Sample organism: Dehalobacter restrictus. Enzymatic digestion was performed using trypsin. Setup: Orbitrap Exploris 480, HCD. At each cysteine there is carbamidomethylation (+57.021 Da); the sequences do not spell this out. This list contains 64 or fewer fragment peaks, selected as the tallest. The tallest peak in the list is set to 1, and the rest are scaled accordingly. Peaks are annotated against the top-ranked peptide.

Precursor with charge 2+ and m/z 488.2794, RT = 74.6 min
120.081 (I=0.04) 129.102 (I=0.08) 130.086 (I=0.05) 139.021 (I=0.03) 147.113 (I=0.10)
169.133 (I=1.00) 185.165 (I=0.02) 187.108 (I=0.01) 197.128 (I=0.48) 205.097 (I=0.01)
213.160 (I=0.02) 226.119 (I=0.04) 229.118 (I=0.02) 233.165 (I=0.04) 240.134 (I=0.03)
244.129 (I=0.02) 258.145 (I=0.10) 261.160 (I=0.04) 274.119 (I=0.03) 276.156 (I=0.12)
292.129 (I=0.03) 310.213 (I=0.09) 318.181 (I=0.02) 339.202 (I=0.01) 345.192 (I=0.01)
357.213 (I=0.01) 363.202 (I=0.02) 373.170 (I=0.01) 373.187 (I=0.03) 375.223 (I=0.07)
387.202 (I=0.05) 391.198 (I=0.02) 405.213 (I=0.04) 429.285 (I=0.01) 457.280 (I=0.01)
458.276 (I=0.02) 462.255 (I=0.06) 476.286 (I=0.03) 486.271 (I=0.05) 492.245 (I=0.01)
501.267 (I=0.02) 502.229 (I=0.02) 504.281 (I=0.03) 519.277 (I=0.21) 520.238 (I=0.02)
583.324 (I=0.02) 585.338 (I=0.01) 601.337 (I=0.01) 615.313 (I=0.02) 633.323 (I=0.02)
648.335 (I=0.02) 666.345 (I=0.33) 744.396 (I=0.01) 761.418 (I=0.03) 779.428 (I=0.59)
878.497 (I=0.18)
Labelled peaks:
y1: 147.113
y2: 276.156
y3: 375.223
y4: 462.255
y5: 519.277
y6: 666.345
y7: 779.428
y8: 878.497
b2: 197.128
b3: 310.213
b4: 457.280
b6: 601.337
y1-H2O: 129.102
y1-NH3: 130.086
y2-H2O: 258.145
y3-H2O: 357.213
y5-H2O: 501.267
y6-H2O: 648.335
y7-H2O: 761.418
b6-H2O: 583.324
a2: 169.133
a4: 429.285
int(VL-CO): 185.165
int(SV): 187.108
int(FG): 205.097
int(VL): 213.160
int(GSV-H2O): 226.119
int(VE): 229.118
int(LF-CO): 233.165
int(GSV): 244.129
int(LF): 261.160
int(FGS-H2O): 274.119
int(FGS): 292.129
int(LFG): 318.181
int(GSVE): 373.170
int(FGSV): 391.198
int(LFGS): 405.213
imm F: 120.081
Assignment: PVLFGSVEK (99%)
Intensity explained: 91%
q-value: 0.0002
Organism: Dehalobacter restrictus
Specificity: one end was not made by the enzyme
Residues the ladder does not order: none